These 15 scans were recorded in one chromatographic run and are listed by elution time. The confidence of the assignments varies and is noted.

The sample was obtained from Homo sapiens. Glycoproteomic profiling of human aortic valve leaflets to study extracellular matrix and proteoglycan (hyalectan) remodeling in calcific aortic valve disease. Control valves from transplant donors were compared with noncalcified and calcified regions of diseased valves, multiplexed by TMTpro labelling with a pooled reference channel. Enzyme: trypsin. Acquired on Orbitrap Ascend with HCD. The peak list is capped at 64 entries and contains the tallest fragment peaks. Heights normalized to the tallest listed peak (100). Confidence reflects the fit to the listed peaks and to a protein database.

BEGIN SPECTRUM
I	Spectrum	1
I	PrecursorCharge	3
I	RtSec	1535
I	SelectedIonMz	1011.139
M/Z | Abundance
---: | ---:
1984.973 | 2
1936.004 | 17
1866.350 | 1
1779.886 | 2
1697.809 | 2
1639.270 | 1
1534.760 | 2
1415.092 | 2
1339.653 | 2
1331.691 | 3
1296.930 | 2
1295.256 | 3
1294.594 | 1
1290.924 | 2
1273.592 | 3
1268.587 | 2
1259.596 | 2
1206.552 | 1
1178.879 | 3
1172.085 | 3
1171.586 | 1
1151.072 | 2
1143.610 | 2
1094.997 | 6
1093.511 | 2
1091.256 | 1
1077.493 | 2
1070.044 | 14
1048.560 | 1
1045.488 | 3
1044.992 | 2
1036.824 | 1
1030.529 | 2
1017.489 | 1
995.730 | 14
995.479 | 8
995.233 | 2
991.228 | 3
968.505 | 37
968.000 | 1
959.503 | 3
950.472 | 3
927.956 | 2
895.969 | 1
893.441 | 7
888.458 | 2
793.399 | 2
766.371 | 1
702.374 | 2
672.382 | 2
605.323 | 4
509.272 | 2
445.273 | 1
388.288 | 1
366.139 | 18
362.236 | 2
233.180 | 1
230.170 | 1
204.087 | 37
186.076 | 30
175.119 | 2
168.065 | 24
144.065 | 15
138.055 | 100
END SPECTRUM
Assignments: y1 +R = 175.12; y6 = 672.38; y8 +SE = 888.46; y9 +A = 959.50; y10 +A = 1030.53; y11 +I = 1143.61; y13 +ST = 1331.69; b1 +[TMTpro]-G = 362.24; b3 +QD = 605.32; b5 +ST = 793.40; b8 +IAA = 1048.56; HexNAc fragment oxonium = 138.06; HexNAc fragment oxonium = 144.07; HexNAc-2H2O oxonium = 168.07; HexNAc-H2O oxonium = 186.08; HexNAc oxonium = 204.09; HexHexNAc oxonium = 366.14; Y0^2+ = 968.51; Y1^2+ = 1070.04; Y0 = 1936.00
Assignment: [TMTpro]-GQDSTIAASEQQVAAR with O-linked sugar of composition HexNAc3Hex3 (+1095.397 Da) (unlocalised)
Certainty: probable, 90%
Alternative assignments: none found

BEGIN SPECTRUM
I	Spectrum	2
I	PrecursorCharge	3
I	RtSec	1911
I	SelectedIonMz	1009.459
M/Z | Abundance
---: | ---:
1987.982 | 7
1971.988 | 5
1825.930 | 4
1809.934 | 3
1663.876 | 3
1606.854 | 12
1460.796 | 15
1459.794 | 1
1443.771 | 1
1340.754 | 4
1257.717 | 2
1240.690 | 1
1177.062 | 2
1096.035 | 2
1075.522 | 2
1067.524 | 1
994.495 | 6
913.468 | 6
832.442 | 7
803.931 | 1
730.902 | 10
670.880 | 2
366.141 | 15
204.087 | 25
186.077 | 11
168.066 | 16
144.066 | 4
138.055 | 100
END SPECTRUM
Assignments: no ion series assigned
Assignment: no peptide assigned

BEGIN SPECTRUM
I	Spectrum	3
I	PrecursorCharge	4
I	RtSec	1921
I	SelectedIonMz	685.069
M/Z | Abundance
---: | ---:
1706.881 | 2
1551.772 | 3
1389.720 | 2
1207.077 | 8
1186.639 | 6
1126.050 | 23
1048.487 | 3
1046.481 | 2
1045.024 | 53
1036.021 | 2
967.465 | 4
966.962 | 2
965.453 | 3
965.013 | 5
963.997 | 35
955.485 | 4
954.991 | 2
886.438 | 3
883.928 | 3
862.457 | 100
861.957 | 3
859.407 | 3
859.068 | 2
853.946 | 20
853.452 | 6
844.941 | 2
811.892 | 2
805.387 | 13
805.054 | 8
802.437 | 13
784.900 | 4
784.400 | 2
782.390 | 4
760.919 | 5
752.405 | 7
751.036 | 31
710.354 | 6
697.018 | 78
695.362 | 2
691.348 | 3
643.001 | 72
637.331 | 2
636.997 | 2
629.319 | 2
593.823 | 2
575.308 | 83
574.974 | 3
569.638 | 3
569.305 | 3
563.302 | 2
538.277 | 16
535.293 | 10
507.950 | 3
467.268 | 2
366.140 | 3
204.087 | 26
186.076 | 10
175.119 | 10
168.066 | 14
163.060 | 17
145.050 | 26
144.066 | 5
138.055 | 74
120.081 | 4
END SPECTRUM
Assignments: no ion series assigned
Assignment: unidentified

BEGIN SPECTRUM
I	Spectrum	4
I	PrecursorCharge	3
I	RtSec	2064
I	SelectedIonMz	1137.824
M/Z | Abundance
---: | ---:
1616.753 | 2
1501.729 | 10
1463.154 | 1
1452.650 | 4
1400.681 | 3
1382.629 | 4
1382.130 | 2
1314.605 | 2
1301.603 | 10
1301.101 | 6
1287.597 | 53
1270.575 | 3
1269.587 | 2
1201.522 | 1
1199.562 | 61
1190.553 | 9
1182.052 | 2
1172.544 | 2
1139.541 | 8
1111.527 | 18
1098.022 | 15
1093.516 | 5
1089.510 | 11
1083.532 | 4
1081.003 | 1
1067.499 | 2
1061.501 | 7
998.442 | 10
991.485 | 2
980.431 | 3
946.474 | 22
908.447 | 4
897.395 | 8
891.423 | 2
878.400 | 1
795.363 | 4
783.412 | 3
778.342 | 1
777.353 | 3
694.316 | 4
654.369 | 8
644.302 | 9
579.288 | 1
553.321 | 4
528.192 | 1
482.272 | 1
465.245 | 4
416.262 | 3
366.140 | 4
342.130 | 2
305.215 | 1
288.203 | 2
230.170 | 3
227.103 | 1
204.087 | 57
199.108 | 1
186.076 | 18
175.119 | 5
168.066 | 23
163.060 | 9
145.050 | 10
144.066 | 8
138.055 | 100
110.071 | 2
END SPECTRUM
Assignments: y1 +R = 175.12; y2 +L = 288.20; y3 +Q = 416.26; y4 +H = 553.32; y5 +T = 654.37; y6 +E = 783.41; y7 +Y = 946.47; y8 +D = 1061.50; y9 +E = 1190.55; y10 +P = 1287.60; y10^2+ = 644.30; y11 +I = 1400.68; y12 +T = 1501.73; y13 +D = 1616.75; b1 +[TMTpro]-C[Carbamidomethyl] = 465.25; b2 +N = 579.29; b3 +D = 694.32; b4 +T = 795.36; b5 +I = 908.45; y9-18 = 1172.54; y10-18 = 1269.59; y10-17 = 1270.58; b4-18 = 777.35; b4-17 = 778.34; b5-17 = 891.42; HexNAc fragment oxonium = 138.06; HexNAc fragment oxonium = 144.07; HexNAc-2H2O oxonium = 168.07; HexNAc-H2O oxonium = 186.08; HexNAc oxonium = 204.09; HexHexNAc oxonium = 366.14; Hex2HexNAc oxonium = 528.19; Y0^2+ = 1098.02; Y1^2+ = 1199.56; Y2^2+ = 1301.10; Y3^2+ = 1382.13; Y4^2+ = 1463.15; int PE-28 = 199.11; int PE = 227.10; int PED = 342.13; Imm-H = 110.07; tag ion = 305.22; Y2^2+ 13C = 1301.60; Y3^2+ 13C = 1382.63
Assignment: [TMTpro]-C[Carbamidomethyl]N[Glycan:HexNAc2Hex5]DTIPEDYETHQLR
Certainty: probable, 90%
Alternative assignments: none found

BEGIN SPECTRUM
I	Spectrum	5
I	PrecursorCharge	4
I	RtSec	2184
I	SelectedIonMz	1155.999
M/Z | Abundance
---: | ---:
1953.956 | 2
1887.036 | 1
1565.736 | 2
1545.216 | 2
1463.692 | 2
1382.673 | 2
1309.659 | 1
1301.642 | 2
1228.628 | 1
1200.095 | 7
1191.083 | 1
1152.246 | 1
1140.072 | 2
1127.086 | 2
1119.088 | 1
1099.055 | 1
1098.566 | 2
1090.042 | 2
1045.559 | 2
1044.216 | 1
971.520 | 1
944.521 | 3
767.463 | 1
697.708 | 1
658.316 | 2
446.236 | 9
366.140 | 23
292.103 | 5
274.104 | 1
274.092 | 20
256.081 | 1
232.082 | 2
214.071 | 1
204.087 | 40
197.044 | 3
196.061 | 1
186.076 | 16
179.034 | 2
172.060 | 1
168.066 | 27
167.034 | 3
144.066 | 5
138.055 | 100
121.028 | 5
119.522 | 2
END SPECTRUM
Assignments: no ion series assigned
Assignment: no peptide assigned

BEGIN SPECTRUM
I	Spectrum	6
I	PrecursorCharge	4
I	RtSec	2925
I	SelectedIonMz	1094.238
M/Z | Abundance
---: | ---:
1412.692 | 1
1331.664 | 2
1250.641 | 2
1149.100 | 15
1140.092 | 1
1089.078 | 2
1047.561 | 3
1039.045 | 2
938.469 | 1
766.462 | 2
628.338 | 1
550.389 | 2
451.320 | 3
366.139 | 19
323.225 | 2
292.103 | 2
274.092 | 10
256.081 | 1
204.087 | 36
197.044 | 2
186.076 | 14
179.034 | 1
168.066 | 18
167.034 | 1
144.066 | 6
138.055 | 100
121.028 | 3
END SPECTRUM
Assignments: y1 +K[TMTpro] = 451.32; y2 +V = 550.39; y4 +SE = 766.46; b3 +[TMTpro]-EGH = 628.34; b5 +FY = 938.47; HexNAc fragment oxonium = 138.06; HexNAc fragment oxonium = 144.07; HexNAc-2H2O oxonium = 168.07; HexNAc-H2O oxonium = 186.08; HexNAc oxonium = 204.09; NeuAc-H2O oxonium = 274.09; NeuAc oxonium = 292.10; HexHexNAc oxonium = 366.14; Y0^2+ = 1047.56; Y1^2+ = 1149.10; Y2^2+ = 1250.64; Y3^2+ = 1331.66; Y4^2+ = 1412.69
Assignment: [TMTpro]-EGHFYYN[Glycan:HexNAc5Hex6NeuAc1]ISEVK[TMTpro] with an M+1 precursor
Certainty: probable, 90%
Alternative assignments: none found

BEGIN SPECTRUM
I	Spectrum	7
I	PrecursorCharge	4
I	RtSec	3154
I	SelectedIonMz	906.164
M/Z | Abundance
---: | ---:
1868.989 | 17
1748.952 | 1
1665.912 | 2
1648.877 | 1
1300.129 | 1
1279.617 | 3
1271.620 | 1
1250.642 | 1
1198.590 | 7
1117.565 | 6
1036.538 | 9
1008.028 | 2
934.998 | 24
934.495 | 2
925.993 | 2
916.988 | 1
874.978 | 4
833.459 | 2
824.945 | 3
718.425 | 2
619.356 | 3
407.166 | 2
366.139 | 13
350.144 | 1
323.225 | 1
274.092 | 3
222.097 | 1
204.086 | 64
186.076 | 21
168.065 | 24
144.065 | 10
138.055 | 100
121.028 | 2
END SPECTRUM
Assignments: no ion series assigned
Assignment: unassigned

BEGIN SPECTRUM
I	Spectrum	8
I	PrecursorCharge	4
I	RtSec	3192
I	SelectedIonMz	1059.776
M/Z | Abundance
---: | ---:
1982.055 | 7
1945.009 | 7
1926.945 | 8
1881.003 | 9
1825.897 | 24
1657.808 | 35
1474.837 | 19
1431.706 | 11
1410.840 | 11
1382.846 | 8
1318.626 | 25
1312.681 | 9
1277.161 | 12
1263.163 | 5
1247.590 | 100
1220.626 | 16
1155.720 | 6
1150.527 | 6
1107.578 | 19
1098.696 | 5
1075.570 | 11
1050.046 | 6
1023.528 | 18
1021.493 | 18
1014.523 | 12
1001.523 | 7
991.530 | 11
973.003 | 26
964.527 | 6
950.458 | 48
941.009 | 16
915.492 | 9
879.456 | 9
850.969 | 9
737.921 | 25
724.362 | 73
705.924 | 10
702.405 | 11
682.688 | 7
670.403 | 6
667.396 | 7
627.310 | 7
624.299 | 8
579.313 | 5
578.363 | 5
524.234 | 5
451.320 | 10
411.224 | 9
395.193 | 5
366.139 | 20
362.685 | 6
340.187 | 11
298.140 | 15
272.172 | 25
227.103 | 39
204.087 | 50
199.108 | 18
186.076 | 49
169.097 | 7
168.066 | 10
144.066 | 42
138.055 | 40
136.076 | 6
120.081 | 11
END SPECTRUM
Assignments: no ion series assigned
Assignment: unknown

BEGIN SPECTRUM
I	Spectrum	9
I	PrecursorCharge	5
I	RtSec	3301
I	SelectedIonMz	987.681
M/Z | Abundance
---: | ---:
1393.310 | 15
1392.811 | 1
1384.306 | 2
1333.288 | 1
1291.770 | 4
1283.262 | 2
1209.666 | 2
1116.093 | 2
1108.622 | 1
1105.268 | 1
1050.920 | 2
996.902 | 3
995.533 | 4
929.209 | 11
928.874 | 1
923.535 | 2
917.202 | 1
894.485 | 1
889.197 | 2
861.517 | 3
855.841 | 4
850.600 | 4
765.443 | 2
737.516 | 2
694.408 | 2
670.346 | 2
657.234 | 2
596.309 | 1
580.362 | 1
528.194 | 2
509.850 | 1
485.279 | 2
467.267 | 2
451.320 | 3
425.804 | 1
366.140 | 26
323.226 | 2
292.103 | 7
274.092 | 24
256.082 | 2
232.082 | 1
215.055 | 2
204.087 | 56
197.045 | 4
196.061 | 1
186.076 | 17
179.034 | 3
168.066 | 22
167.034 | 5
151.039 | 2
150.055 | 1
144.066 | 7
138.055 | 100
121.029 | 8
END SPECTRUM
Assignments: y1 +K[TMTpro] = 451.32; y2 +E = 580.36; y3 +N = 694.41; y4 +A = 765.44; y5 +E = 894.49; y6 +T = 995.53; y7 +I = 1108.62; y8 +T = 1209.67; b1 +[TMTpro]-K[TMTpro] = 737.52; b2 +I = 850.60; b2^2+ = 425.80; b4^2+ +PA = 509.85; HexNAc fragment oxonium = 138.06; HexNAc fragment oxonium = 144.07; HexNAc-2H2O oxonium = 168.07; HexNAc-H2O oxonium = 186.08; HexNAc oxonium = 204.09; NeuAc-H2O oxonium = 274.09; NeuAc oxonium = 292.10; HexHexNAc oxonium = 366.14; Hex2HexNAc oxonium = 528.19; HexHexNAcNeuAc oxonium = 657.23; Y0^3+ = 861.52; Y1^3+ = 929.21; Y2^3+ = 996.90; Y3^3+ = 1050.92; Y0^2+ = 1291.77; Y1^2+ = 1393.31
Assignment: [TMTpro]-K[TMTpro]IPAINQTITEANEK[TMTpro] plus an N-glycan near 2352 Da; its composition is open
Certainty: probable, 90%
Alternative assignments: none found

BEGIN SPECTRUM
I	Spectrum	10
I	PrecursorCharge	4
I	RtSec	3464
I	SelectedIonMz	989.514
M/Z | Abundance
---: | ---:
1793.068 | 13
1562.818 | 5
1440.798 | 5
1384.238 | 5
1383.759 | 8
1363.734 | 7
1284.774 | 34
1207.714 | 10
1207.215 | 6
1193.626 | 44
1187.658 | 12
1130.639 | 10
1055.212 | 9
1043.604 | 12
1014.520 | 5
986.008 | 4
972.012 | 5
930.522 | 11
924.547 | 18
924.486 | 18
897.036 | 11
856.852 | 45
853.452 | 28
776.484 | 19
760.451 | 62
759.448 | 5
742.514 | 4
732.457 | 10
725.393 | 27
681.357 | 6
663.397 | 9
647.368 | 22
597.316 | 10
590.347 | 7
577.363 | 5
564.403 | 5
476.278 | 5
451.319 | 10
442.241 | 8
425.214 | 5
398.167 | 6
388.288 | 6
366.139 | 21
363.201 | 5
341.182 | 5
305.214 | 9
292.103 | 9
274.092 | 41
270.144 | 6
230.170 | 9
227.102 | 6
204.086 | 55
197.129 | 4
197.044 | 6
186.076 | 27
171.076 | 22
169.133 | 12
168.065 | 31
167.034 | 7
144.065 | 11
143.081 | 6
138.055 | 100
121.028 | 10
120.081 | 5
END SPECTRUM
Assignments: no ion series assigned
Assignment: none found

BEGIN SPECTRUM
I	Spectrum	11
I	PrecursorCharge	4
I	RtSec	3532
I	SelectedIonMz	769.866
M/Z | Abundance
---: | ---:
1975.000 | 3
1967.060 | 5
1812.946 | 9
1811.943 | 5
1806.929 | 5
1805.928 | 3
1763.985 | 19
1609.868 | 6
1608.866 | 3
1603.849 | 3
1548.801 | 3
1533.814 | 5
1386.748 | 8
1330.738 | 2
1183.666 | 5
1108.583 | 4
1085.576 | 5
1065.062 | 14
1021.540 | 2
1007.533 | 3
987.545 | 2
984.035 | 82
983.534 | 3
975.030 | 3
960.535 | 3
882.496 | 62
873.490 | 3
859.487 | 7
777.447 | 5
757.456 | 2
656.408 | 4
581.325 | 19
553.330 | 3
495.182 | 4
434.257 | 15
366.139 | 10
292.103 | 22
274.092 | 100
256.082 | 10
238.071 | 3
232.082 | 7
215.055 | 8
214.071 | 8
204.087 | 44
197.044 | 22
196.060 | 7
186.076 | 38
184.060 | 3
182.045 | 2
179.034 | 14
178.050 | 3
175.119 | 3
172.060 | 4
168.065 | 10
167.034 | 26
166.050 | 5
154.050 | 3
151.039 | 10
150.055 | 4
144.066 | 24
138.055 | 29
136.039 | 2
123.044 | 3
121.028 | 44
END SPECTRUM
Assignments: y1 +R = 175.12; y6 = 656.41; y7 +T = 757.46; y9 +TE = 987.55; y11 +PV = 1183.67; y12 +F = 1330.74; b1 +[TMTpro]-E = 434.26; b2 +F = 581.33; b4 +PV = 777.45; b6 +TE = 1007.53; b7 +T = 1108.58; a2 = 553.33; HexNAc fragment oxonium = 138.06; HexNAc fragment oxonium = 144.07; HexNAc-2H2O oxonium = 168.07; HexNAc-H2O oxonium = 186.08; HexNAc oxonium = 204.09; NeuAc-H2O oxonium = 274.09; NeuAc oxonium = 292.10; HexHexNAc oxonium = 366.14; Y0^2+ = 882.50; Y1^2+ = 984.04; Y0 = 1763.99; Y1 = 1967.06
Assignment: [TMTpro]-EFPVTETPLVTAR with O-linked sugar of composition HexNAc2Hex2NeuAc2 (+1312.455 Da); the site is not settled
Certainty: probable, 90%
Alternative assignments: none found

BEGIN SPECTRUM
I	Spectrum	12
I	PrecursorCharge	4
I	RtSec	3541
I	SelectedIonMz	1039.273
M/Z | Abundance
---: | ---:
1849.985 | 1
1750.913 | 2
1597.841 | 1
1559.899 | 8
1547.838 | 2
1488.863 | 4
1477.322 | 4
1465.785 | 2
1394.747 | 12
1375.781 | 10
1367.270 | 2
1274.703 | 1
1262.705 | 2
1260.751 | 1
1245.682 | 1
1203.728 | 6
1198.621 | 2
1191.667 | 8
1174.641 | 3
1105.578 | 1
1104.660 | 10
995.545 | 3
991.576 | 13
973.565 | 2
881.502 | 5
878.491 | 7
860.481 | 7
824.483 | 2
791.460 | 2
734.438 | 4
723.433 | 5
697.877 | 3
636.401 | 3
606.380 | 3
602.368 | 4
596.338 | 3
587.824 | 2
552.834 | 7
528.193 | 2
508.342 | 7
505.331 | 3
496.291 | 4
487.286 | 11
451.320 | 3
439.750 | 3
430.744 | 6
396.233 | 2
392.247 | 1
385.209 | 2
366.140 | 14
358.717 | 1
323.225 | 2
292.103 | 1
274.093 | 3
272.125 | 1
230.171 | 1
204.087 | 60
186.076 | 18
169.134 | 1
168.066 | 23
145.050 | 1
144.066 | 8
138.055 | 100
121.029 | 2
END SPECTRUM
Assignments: no ion series assigned
Assignment: not identified

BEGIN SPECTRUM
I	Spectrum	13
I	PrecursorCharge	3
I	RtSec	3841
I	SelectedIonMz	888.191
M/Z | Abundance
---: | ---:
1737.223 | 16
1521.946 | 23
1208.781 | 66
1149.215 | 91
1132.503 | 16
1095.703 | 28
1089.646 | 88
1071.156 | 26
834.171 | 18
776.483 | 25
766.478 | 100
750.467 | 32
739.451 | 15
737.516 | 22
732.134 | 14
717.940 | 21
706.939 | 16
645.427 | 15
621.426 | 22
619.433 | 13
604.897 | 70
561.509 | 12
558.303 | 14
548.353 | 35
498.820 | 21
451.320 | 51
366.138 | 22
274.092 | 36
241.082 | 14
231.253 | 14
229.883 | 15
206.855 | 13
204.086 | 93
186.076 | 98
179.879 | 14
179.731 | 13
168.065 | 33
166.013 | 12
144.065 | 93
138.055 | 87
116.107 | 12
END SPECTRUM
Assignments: y1 +K[TMTpro] = 451.32; y3 +GI = 621.43; y4 +E = 750.47; y7 +PEI = 1089.65; b1 +[TMTpro]-K[TMTpro] = 737.52; b4^2+ +SAT = 498.82; b5 +V = 1095.70; b5^2+ = 548.35; b6 +I = 1208.78; b6^2+ = 604.90; b8^2+ +PE = 717.94; HexNAc fragment oxonium = 138.06; HexNAc fragment oxonium = 144.07; HexNAc-2H2O oxonium = 168.07; HexNAc-H2O oxonium = 186.08; HexNAc oxonium = 204.09; HexHexNAc oxonium = 366.14; Y0^3+ = 766.48; Y1^3+ = 834.17; Y0^2+ = 1149.22
Assignment: [TMTpro]-K[TMTpro]SATVIPEIEGIK[TMTpro] + O-linked sugar of composition HexNAc1Hex1 (+365.132 Da) (site open)
Certainty: probable, 90%
Alternative assignments: none found

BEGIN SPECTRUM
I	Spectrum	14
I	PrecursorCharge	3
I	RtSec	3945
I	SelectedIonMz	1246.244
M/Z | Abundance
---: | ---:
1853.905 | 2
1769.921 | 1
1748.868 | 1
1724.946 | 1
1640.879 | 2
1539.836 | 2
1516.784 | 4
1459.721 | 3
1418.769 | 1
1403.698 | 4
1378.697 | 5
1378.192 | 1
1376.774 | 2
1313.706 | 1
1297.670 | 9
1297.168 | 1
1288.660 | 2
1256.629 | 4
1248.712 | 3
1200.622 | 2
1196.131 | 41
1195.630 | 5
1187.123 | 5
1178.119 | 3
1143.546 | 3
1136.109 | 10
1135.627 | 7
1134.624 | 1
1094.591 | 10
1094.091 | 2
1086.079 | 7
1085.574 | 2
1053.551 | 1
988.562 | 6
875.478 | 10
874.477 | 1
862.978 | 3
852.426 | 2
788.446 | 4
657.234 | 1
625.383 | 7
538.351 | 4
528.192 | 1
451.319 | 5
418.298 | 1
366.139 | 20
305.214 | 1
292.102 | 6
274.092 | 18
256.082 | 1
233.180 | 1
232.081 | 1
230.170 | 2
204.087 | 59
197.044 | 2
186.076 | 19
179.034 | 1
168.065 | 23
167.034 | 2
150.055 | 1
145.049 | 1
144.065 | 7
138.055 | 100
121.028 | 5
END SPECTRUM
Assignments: y1 +K[TMTpro] = 451.32; y2 +S = 538.35; y3 +S = 625.38; y4 +Y = 788.45; y5 +S = 875.48; y6 +L = 988.56; y7 +F = 1135.63; y8 +L = 1248.71; y9 +Q = 1376.77; y10 +Y = 1539.84; y11 +T = 1640.88; y12 +E = 1769.92; b6 = 1053.55; b7 +F = 1200.62; b8 +L = 1313.71; HexNAc fragment oxonium = 138.06; HexNAc fragment oxonium = 144.07; HexNAc-2H2O oxonium = 168.07; HexNAc-H2O oxonium = 186.08; HexNAc oxonium = 204.09; NeuAc-H2O oxonium = 274.09; NeuAc oxonium = 292.10; HexHexNAc oxonium = 366.14; Hex2HexNAc oxonium = 528.19; HexHexNAcNeuAc oxonium = 657.23; Y0^2+ = 1094.59; Y1^2+ = 1196.13; Y2^2+ = 1297.67; Y3^2+ = 1378.70; Y4^2+ = 1459.72; tag ion = 305.21
Assignment: [TMTpro]-N[Glycan:HexNAc3Hex4NeuAc1]ETYQLFLSYSSK[TMTpro]
Certainty: probable, 90%
Alternative assignments: none found

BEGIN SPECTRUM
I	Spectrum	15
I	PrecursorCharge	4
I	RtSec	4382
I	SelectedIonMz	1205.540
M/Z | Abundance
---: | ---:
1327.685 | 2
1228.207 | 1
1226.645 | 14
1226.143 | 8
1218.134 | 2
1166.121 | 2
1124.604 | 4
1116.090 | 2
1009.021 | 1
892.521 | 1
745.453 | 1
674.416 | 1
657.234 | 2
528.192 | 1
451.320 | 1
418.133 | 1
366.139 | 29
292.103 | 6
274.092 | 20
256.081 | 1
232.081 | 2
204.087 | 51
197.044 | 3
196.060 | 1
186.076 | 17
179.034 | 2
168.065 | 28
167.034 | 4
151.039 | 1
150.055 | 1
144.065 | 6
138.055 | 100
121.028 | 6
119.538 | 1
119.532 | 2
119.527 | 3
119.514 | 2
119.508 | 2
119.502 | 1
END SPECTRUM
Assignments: y1 +K[TMTpro] = 451.32; b4 = 674.42; b5 +A = 745.45; b6 +F = 892.52; HexNAc fragment oxonium = 138.06; HexNAc fragment oxonium = 144.07; HexNAc-2H2O oxonium = 168.07; HexNAc-H2O oxonium = 186.08; HexNAc oxonium = 204.09; NeuAc-H2O oxonium = 274.09; NeuAc oxonium = 292.10; HexHexNAc oxonium = 366.14; Hex2HexNAc oxonium = 528.19; HexHexNAcNeuAc oxonium = 657.23; Y0^2+ = 1124.60; Y1^2+ = 1226.14; Y2^2+ = 1327.69; Y1^2+ 13C = 1226.65
Assignment: [TMTpro]-AGLQAFFQVQEC[Carbamidomethyl]N[Glycan:HexNAc5Hex6NeuAc2]K[TMTpro] with an M+1 precursor
Certainty: probable, 90%
Alternative assignments: none found